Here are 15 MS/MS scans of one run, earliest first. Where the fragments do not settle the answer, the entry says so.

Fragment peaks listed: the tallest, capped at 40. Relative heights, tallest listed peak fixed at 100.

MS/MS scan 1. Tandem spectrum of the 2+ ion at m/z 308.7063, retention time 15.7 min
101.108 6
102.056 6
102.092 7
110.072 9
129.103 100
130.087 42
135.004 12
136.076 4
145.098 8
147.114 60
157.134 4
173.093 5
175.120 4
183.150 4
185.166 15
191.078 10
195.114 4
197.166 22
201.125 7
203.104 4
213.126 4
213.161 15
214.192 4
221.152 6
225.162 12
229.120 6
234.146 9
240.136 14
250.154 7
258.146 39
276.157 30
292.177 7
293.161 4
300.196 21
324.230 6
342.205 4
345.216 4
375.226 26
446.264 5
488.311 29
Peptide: no confident match

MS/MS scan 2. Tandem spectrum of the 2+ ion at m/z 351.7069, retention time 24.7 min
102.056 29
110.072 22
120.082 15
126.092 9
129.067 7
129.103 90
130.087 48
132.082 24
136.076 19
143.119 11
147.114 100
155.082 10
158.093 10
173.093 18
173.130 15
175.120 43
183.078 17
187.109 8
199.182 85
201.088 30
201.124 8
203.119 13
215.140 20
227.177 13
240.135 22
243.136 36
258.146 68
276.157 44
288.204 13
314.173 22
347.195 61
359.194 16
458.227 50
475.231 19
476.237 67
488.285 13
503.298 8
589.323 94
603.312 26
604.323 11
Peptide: LSGRGGR (prob. 35%)
Annotation: 158.093 -> y1-NH3; 173.130 -> a2; 175.120 -> y1; 201.124 -> b2; 240.135 -> b3-H2O; 243.136 -> y5-NH3++; 258.146 -> b3; 589.323 -> y6

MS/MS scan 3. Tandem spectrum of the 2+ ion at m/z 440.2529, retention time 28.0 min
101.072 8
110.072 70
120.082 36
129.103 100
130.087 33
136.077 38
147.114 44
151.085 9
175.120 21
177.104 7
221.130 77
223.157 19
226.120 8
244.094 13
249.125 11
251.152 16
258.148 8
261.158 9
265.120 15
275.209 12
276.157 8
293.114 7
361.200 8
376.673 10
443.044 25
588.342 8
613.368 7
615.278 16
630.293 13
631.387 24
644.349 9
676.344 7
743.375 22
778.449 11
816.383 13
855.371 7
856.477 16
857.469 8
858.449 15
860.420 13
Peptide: TFENLKK (prob. 65%)
Annotation: 120.082 -> F immonium; 129.103 -> y1-H2O; 130.087 -> y1-NH3; 147.114 -> y1; 221.130 -> a2; 249.125 -> b2; 275.209 -> y2; 613.368 -> y5-H2O; 631.387 -> y5; 778.449 -> y6

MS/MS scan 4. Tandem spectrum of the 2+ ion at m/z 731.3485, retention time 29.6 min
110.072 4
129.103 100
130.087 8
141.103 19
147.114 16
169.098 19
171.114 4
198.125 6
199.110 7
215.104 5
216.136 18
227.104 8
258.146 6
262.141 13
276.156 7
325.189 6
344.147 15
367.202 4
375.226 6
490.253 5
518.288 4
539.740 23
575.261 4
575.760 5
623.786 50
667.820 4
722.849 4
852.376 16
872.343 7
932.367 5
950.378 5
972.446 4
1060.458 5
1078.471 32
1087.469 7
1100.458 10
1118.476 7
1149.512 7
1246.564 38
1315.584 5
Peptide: KC[Carbamidomethyl]IKM[Oxidation]FFNDDK (prob. 55%); PEPSTTTETIEEK (prob. 5%)
The fragments do not clearly separate these candidates.
Annotation for the leading candidate: 129.103 -> y1-H2O; 130.087 -> y1-NH3; 147.114 -> y1; 262.141 -> y2; 932.367 -> y7; 1060.458 -> y8; 1315.584 -> b10

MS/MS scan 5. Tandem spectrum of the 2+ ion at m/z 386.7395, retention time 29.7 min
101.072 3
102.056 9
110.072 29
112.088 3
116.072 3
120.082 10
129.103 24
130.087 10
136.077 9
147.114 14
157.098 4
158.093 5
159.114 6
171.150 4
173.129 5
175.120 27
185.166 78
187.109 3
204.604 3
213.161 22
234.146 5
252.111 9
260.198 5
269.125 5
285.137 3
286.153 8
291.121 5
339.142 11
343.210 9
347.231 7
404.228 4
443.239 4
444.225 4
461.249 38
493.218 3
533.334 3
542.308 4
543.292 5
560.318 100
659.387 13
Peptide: LVVGTQR (prob. 95%)
Modified residues: none
Annotation: 101.072 -> Q immonium; 112.088 -> R-NH3 immonium; 129.103 -> int VG-CO; 157.098 -> int VG; 158.093 -> y1-NH3; 175.120 -> y1; 185.166 -> a2; 213.161 -> b2; 286.153 -> y2-NH3; 404.228 -> y3; 443.239 -> y4-H2O; 444.225 -> y4-NH3; 461.249 -> y4; 542.308 -> y5-H2O; 543.292 -> y5-NH3; 560.318 -> y5; 659.387 -> y6

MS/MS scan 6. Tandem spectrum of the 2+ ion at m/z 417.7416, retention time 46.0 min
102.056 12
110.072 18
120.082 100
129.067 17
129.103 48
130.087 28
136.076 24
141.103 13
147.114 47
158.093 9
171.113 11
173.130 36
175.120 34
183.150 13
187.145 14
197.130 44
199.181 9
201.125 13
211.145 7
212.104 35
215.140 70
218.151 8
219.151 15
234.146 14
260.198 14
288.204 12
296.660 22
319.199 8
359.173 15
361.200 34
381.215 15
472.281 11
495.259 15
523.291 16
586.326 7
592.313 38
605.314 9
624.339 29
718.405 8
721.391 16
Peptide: LPTGFTAK (prob. 95%)
Modified residues: none
Annotation: 120.082 -> F immonium; 129.103 -> y1-H2O; 130.087 -> y1-NH3; 147.114 -> y1; 183.150 -> a2; 201.125 -> y2-NH3; 211.145 -> b2; 218.151 -> y2; 319.199 -> y3; 361.200 -> y7++; 523.291 -> y5; 624.339 -> y6; 721.391 -> y7

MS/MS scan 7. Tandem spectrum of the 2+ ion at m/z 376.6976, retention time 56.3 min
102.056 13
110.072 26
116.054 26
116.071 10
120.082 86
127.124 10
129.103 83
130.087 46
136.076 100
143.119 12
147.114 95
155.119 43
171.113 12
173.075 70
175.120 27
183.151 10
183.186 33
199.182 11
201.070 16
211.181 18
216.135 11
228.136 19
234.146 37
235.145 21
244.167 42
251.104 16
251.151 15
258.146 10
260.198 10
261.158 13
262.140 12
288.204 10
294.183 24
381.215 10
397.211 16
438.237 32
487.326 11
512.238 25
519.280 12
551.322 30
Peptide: unassigned

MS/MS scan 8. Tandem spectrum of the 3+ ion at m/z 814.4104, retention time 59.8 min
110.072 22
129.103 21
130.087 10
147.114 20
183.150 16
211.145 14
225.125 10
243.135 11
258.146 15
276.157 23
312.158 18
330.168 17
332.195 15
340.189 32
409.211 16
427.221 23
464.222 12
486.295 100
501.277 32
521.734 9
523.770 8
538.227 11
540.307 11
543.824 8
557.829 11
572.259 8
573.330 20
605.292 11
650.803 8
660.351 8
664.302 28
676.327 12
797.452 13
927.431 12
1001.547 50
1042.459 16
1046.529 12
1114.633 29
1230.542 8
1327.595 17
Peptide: KYRPDIIDLPSTNGGHATGDGQK at M+1 (prob. 90%)
Modified residues: none
Annotation: 110.072 -> H immonium; 129.103 -> y1-H2O; 130.087 -> y1-NH3; 147.114 -> y1; 258.146 -> y2-NH3; 332.195 -> y3; 464.222 -> y10++; 501.277 -> b8++; 605.292 -> y6; 660.351 -> b5; 676.327 -> y7; 927.431 -> y10; 1001.547 -> b8; 1114.633 -> b9

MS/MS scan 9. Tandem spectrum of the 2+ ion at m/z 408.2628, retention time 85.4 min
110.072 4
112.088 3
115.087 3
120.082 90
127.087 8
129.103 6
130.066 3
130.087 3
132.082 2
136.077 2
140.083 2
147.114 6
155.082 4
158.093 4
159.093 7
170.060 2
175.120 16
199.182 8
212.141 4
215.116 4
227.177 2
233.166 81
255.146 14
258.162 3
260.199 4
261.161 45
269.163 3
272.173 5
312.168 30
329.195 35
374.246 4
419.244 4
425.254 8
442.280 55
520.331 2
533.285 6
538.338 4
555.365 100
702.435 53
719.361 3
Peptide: IFLIGPR (prob. 95%)
Modified residues: none
Annotation: 112.088 -> R-NH3 immonium; 120.082 -> F immonium; 127.087 -> int GP-CO; 155.082 -> int GP; 158.093 -> y1-NH3; 175.120 -> y1; 199.182 -> int LI-CO; 227.177 -> int LI; 233.166 -> a2; 255.146 -> y2-NH3; 261.161 -> b2; 272.173 -> y2; 312.168 -> y3-NH3; 329.195 -> y3; 374.246 -> b3; 425.254 -> y4-NH3; 442.280 -> y4; 538.338 -> y5-NH3; 555.365 -> y5; 702.435 -> y6

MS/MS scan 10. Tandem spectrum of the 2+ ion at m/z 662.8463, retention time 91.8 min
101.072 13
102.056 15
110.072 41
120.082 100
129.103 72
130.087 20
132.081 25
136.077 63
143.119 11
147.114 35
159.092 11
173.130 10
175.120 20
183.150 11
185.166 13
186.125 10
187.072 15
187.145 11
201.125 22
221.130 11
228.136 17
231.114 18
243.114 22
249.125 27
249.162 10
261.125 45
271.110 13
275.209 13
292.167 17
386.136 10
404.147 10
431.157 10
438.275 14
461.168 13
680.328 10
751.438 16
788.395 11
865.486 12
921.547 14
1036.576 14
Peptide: no reliable match

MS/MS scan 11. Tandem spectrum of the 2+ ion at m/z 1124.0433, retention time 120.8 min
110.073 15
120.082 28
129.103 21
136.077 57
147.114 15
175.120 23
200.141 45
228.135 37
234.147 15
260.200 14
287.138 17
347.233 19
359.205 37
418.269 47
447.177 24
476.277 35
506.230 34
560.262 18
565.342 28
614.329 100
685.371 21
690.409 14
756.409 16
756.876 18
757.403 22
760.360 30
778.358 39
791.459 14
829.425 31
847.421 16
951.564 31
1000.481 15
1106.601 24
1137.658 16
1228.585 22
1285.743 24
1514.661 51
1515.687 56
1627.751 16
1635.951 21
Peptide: unassigned

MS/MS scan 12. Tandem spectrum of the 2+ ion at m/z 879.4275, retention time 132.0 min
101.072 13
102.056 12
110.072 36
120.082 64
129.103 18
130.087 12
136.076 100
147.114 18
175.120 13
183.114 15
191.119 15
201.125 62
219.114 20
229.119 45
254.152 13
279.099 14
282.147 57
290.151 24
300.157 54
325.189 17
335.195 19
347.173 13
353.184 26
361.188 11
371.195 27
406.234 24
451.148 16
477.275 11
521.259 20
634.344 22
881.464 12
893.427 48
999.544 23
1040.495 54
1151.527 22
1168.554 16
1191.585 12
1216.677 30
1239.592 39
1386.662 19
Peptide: no peptide assigned

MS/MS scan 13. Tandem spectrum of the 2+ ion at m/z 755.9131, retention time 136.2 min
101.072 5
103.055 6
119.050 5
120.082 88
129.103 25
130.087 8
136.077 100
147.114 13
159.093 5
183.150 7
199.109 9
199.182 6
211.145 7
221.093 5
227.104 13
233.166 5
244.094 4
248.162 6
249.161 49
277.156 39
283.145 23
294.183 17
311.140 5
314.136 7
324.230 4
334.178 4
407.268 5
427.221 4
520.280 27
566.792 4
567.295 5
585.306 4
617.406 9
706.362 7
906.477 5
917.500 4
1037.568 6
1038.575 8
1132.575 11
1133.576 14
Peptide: YGLFIIDSENVLK (prob. 40%)
Annotation: 120.082 -> F immonium; 129.103 -> y1-H2O; 130.087 -> y1-NH3; 136.077 -> Y immonium; 147.114 -> y1; 221.093 -> b2; 334.178 -> b3; 917.500 -> y8

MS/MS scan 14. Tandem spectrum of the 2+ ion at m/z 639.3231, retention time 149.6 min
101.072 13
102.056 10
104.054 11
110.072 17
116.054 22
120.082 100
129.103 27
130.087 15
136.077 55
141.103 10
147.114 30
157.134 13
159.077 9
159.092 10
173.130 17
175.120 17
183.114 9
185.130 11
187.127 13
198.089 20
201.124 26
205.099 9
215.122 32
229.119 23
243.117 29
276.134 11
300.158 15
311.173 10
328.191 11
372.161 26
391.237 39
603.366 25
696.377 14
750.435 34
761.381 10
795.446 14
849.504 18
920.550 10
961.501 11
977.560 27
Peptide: no reliable match

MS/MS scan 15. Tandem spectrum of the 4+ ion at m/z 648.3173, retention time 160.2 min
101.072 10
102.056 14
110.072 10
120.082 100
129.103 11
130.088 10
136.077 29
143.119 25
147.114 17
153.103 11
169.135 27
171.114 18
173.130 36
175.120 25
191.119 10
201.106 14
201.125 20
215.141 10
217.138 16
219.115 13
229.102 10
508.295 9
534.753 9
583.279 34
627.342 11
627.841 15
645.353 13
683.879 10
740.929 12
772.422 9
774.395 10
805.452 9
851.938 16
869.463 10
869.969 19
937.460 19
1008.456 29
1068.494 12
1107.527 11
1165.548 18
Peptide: LINNRKNNNNSTDTMNSQQQQK (prob. 55%)
Annotation: 101.072 -> Q immonium; 129.103 -> y1-H2O; 130.088 -> y1-NH3; 147.114 -> y1; 1068.494 -> y18++

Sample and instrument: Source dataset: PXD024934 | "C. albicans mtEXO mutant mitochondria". Organism of origin: Candida albicans. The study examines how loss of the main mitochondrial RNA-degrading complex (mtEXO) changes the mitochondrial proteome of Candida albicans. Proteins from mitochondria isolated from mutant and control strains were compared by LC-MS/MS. Sample conditions: material: isolated mitochondria; extract: FASP trypsin digest. The peptides result from digestion with trypsin. Spectra were recorded on LTQ Orbitrap Elite using HCD fragmentation.